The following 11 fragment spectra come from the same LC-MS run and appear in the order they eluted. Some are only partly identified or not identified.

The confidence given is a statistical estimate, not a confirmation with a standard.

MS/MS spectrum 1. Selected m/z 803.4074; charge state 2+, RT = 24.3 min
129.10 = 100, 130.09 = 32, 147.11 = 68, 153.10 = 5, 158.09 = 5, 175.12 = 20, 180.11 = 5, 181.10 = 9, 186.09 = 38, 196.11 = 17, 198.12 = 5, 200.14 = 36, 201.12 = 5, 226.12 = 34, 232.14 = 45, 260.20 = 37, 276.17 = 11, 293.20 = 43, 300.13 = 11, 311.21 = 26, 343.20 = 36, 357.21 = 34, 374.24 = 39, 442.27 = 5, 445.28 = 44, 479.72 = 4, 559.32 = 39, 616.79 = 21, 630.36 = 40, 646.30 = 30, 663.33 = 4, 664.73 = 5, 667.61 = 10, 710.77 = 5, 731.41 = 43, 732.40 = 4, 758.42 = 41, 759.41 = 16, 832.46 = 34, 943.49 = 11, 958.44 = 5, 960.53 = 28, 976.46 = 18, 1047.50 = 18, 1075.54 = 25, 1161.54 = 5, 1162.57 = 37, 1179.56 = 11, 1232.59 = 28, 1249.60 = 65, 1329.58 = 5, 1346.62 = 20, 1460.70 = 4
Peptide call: KS[Formyl]ISSDQTTANANIK
How sure: likely
Lower-ranked matches: [Formyl]-KSISSDQTTANANIK [long shot]
Peak assignments (top candidate): 129.10: y1-18, 130.09: y1-17, 147.11: y1, 158.09: internal AN-28, 186.09: internal AN, 201.12: internal IS, 226.12: b2-18, 260.20: y2, 300.13: internal NAN, 357.21: b3, 374.24: y3, 445.28: y4, 479.72: b9-18^2, 559.32: y5, 616.79: b12^2, 630.36: y6, 646.30: b6, 731.41: y7, 832.46: y8, 943.49: y9-17, 958.44: b9-18, 976.46: b9, 1047.50: b10, 1075.54: y10, 1161.54: b11, 1162.57: y11, 1232.59: b12, 1249.60: y12, 1329.58: b13-17, 1346.62: b13, 1460.70: y14-17

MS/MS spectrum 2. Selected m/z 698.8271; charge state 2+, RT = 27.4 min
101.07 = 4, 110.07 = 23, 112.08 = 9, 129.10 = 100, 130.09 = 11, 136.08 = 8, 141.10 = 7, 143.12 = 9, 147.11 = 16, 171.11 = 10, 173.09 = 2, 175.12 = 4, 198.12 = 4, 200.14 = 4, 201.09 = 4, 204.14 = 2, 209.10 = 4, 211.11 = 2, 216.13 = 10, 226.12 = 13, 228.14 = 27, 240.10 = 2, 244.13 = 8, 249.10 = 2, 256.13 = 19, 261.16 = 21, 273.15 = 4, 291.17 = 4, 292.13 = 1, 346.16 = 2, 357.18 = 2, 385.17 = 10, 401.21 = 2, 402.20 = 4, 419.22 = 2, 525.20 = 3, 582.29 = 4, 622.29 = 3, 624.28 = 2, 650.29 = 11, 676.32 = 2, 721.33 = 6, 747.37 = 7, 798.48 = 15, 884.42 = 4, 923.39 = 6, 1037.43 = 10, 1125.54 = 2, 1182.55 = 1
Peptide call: [Formyl]-NIEQHASDNVNK
How sure: very likely
Lower-ranked matches: none close
Peak assignments: 101.07: imm(Q), 110.07: imm(H), 129.10: y1-18, 130.09: y1-17, 147.11: y1, 209.10: internal HA, 228.14: a2, 244.13: y2-17, 256.13: b2, 261.16: y2, 357.18: a3, 385.17: b3, 622.29: a5, 650.29: b5, 721.33: b6, 747.37: y7, 884.42: y8, 923.39: b8, 1037.43: b9

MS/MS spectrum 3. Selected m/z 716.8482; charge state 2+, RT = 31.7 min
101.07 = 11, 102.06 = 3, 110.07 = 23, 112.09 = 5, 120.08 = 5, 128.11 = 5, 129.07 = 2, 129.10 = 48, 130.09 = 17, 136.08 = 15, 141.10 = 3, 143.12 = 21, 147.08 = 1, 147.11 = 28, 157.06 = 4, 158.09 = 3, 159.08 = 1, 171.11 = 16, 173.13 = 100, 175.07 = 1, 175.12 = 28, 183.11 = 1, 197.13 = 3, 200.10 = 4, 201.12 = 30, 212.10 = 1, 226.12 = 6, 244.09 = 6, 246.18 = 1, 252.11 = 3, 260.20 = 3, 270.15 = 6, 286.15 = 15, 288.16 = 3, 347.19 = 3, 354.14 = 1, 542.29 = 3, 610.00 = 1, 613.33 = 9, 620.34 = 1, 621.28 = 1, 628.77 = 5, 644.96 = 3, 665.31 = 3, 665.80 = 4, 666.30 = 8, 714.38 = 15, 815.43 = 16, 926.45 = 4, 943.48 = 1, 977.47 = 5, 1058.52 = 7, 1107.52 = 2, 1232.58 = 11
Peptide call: SISSDQTTAN[Ammonia-loss]ANIK
How sure: long shot
Lower-ranked matches: SISSDQTTANAN[Ammonia-loss]IK [long shot]
Peak assignments (top candidate): 101.07: imm(Q), 129.10: y1-18, 130.09: y1-17, 147.08: internal SS-28, 147.11: y1, 157.06: internal SS-18, 173.13: a2, 175.07: internal SS, 183.11: b2-18, 201.12: b2, 244.09: internal DQ, 260.20: y2, 270.15: b3-18, 288.16: b3, 354.14: internal AN[Ammonia-loss]AN, 542.29: y5, 613.33: y6, 714.38: y7, 815.43: y8, 926.45: y9-17, 943.48: y9, 1058.52: y10, 1232.58: y12

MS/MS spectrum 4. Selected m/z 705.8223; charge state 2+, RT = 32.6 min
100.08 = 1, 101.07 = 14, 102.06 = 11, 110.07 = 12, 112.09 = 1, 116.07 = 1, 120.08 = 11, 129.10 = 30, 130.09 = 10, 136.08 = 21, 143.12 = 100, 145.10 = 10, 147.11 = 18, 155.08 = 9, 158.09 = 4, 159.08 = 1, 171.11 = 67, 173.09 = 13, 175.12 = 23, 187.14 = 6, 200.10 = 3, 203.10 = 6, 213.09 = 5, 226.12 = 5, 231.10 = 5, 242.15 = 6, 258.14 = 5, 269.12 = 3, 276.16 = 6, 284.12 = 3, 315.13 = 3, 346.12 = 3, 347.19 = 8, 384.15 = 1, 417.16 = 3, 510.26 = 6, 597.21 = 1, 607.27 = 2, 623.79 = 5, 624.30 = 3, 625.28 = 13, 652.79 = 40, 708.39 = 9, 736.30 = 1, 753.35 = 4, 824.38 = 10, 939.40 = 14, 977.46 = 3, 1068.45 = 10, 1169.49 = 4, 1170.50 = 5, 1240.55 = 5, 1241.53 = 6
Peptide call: AVATEDAQS[Formyl]YAEK
How sure: very likely
Lower-ranked matches: none close
Peak assignments: 101.07: imm(Q), 102.06: imm(E), 129.10: y1-18, 130.09: y1-17, 136.08: imm(Y), 143.12: a2, 145.10: internal AT-28, 147.11: y1, 155.08: internal AT-18, 171.11: b2, 173.09: internal AT, 200.10: internal AQ, 203.10: internal TE-28, 213.09: internal TE-18, 231.10: internal TE, 242.15: b3, 258.14: y2-18, 276.16: y2, 315.13: internal DAQ, 346.12: internal TED, 347.19: y3, 417.16: internal ATED, 510.26: y4, 607.27: y5-18, 625.28: y5, 753.35: y6, 824.38: y7, 939.40: y8, 1068.45: y9, 1169.49: y10, 1170.50: y10 13C

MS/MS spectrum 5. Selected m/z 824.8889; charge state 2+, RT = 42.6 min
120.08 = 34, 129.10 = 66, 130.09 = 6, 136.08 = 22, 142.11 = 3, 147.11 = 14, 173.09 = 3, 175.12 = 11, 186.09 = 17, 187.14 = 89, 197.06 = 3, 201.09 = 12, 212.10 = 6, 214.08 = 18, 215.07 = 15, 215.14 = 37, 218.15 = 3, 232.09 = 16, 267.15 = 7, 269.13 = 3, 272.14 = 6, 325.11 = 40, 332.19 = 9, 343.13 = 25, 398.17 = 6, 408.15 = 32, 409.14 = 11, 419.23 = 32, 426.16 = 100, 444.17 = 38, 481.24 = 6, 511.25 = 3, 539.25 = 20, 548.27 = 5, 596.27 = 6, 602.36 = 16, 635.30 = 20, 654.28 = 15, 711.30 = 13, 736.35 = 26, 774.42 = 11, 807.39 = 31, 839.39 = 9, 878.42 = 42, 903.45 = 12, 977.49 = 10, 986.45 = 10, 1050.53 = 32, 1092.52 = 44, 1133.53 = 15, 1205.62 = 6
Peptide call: [Formyl]-EGQTIDVAATSESNAK
How sure: very likely
Lower-ranked matches: none close
Peak assignments: 129.10: y1-18, 130.09: y1-17, 147.11: y1, 173.09: internal AT, 186.09: internal GQ, 187.14: internal TI-28, 197.06: b2-18, 215.07: b2, 215.14: internal TI, 218.15: y2, 325.11: b3-18, 332.19: y3, 343.13: b3, 419.23: y4, 426.16: b4-18, 444.17: b4, 539.25: b5-18, 548.27: y5, 635.30: y6, 654.28: b6-18, 736.35: y7, 807.39: y8, 878.42: y9, 977.49: y10, 1092.52: y11

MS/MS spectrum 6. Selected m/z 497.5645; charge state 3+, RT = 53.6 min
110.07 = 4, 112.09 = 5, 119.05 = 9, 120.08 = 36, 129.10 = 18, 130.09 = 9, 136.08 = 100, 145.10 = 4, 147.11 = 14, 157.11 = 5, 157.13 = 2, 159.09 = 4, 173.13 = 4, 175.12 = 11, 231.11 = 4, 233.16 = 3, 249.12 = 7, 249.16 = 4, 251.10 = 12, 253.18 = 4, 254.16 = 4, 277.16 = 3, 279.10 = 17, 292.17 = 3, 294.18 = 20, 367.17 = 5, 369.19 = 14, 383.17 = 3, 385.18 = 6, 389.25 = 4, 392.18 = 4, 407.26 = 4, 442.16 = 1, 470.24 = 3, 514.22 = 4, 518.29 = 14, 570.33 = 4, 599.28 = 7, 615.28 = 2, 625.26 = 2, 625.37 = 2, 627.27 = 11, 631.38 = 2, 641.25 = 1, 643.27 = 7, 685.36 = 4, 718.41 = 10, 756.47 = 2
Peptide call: RP[Oxidation]DEEYDYLFK
How sure: likely
Lower-ranked matches: none close
Peak assignments: 112.09: imm(R-17), 120.08: imm(F), 129.10: y1-18, 130.09: y1-17, 136.08: imm(Y), 147.11: y1, 251.10: internal YD-28, 277.16: y2-17, 279.10: internal YD, 294.18: y2, 367.17: b3-18, 385.18: b3, 392.18: internal DYL, 407.26: y3, 442.16: internal YDY, 514.22: b4, 570.33: y4, 625.26: b5-18, 643.27: b5, 685.36: y5

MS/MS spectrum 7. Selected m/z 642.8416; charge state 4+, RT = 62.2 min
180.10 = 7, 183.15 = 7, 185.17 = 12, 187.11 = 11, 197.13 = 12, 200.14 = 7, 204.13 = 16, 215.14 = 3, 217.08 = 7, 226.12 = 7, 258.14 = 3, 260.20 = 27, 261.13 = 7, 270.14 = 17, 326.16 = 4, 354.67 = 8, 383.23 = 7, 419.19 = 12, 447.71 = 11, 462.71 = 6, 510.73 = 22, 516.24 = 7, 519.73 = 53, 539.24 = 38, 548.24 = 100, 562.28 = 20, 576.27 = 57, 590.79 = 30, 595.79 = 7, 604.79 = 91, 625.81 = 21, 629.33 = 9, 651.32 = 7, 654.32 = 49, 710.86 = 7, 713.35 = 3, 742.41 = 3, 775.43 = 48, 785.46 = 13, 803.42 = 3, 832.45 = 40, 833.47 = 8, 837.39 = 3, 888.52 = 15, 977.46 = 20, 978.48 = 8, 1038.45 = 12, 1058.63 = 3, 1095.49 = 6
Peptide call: ELRDHADSNIVIM[Oxidation]LIGNKTD[Carbamidomethyl]LK
How sure: long shot
Lower-ranked matches: ELRDHAD[Carbamidomethyl]SNIVIM[Oxidation]LIGNKTDLK [long shot]
Peak assignments (top candidate): 215.14: a2, 258.14: y4-18^2, 260.20: y2, 326.16: b5^2, 419.19: b7^2, 462.71: b8^2, 510.73: b9-18^2, 519.73: b9^2, 576.27: b10^2, 625.81: b11^2, 651.32: b5, 775.43: y6, 832.45: y7, 837.39: b7, 1038.45: b9, 1058.63: y9

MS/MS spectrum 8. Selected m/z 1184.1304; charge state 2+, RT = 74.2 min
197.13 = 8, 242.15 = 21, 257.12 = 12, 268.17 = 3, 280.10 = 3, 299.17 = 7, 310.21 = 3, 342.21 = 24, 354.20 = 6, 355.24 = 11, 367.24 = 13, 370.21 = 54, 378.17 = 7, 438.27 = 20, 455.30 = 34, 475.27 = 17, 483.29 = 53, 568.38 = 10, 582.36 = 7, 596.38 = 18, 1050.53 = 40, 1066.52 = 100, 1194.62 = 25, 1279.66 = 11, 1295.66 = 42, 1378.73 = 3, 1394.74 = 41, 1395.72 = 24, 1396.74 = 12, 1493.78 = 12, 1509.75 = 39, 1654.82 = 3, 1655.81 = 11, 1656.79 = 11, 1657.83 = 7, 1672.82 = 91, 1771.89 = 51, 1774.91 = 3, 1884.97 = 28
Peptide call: GALGALLVYDVTKP[Oxidation]TTFENVSR
How sure: likely
Lower-ranked matches: none close
Peak assignments: 242.15: b3, 299.17: b4, 342.21: a5, 355.24: internal LGAL, 370.21: b5, 378.17: internal VYD, 455.30: a6, 475.27: y4, 483.29: b6, 568.38: a7, 596.38: b7, 1066.52: y9, 1194.62: y10, 1295.66: y11, 1394.74: y12, 1509.75: y13, 1654.82: y14-18, 1655.81: y14-17, 1672.82: y14, 1771.89: y15, 1884.97: y16

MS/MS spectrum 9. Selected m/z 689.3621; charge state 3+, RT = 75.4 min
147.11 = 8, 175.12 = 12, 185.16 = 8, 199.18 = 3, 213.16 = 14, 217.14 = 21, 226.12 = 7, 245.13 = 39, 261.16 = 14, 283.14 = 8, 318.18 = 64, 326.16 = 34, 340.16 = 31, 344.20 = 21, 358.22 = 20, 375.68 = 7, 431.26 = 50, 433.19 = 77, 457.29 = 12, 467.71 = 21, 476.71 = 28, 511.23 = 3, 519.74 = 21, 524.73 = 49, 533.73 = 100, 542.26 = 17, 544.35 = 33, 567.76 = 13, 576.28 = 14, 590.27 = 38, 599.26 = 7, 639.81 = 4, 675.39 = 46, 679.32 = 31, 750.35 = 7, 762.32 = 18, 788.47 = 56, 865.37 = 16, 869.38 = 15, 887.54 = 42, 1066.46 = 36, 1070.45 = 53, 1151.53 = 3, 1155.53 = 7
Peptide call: [Formyl]-ELRDHADSNIVIMLIGNK
How sure: likely
Lower-ranked matches: none close
Peak assignments: 147.11: y1, 185.16: internal IV-28, 213.16: internal IV, 217.14: internal IM-28, 245.13: internal IM, 261.16: y2, 318.18: y3, 340.16: b5^2, 344.20: internal VIM, 358.22: internal IML, 375.68: b6^2, 431.26: y4, 433.19: b7^2, 457.29: internal IVIM, 467.71: b8-18^2, 476.71: b8^2, 524.73: b9-18^2, 533.73: b9^2, 542.26: b4, 544.35: y5, 590.27: b10^2, 639.81: b11^2, 675.39: y6, 679.32: b5, 750.35: b6, 788.47: y7, 887.54: y8, 1066.46: b9

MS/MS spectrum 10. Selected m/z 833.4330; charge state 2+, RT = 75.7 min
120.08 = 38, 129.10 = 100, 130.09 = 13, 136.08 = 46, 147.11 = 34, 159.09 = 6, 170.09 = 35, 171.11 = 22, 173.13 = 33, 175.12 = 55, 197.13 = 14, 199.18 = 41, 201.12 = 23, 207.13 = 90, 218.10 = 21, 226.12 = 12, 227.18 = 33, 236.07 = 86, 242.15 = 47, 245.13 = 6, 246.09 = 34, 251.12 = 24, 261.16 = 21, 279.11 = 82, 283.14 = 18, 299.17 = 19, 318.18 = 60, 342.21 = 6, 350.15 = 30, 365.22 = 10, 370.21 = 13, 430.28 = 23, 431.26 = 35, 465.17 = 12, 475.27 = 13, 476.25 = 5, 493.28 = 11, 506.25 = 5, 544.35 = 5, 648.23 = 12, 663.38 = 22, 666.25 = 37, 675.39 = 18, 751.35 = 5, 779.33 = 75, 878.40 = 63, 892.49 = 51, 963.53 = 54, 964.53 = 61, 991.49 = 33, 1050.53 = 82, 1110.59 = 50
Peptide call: [Delta:H(2)C(2)]-DHADSNIVIMLIGNK
How sure: very likely
Lower-ranked matches: none close
Peak assignments: 129.10: y1-18, 130.09: y1-17, 147.11: y1, 251.12: a2, 261.16: y2, 279.11: b2, 318.18: y3, 350.15: b3, 431.26: y4, 465.17: b4, 544.35: y5, 666.25: b6, 675.39: y6, 779.33: b7, 878.40: b8, 991.49: b9

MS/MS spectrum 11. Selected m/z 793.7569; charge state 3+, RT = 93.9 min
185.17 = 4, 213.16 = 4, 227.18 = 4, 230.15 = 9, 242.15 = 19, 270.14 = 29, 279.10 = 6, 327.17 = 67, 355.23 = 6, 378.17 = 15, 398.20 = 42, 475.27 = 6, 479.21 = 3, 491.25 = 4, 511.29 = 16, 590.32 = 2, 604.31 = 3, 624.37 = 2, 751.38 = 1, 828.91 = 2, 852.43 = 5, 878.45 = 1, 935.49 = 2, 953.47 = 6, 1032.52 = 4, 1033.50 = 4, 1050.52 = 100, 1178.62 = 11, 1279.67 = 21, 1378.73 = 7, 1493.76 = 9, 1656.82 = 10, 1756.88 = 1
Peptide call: [Formyl]-GALGALLVYDVTKPTTFENVSR
How sure: very likely
Lower-ranked matches: none close
Peak assignments: 185.17: internal LV-28, 213.16: internal LV, 227.18: internal LL, 230.15: internal TK, 242.15: a3, 270.14: b3, 279.10: internal YD, 327.17: b4, 355.23: internal LGAL, 378.17: internal VYD, 398.20: b5, 475.27: y4, 479.21: internal YDVT, 491.25: internal LVYD, 511.29: b6, 604.31: y5, 624.37: b7, 751.38: y6, 828.91: y14^2, 852.43: y7, 878.45: y15^2, 953.47: y8, 1032.52: y9-18, 1033.50: y9-17, 1050.52: y9, 1178.62: y10, 1279.67: y11, 1378.73: y12, 1493.76: y13, 1656.82: y14

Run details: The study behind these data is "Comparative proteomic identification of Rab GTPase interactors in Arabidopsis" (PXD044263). Taxonomy: Arabidopsis thaliana. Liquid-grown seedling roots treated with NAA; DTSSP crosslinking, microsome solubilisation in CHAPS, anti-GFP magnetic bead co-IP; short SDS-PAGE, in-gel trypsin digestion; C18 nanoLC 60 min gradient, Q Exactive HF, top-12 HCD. Experimental condition: strain: Col-0; material: roots; treatment: naphthyl acetic acid; dose: 5 µM; time: 3 days after treatment (17 days growth); medium: 0.3x Murashige and Skoog, 1% sucrose, liquid; extract: anti-GFP co-immunoprecipitation of crosslinked microsomes. The digestion used trypsin.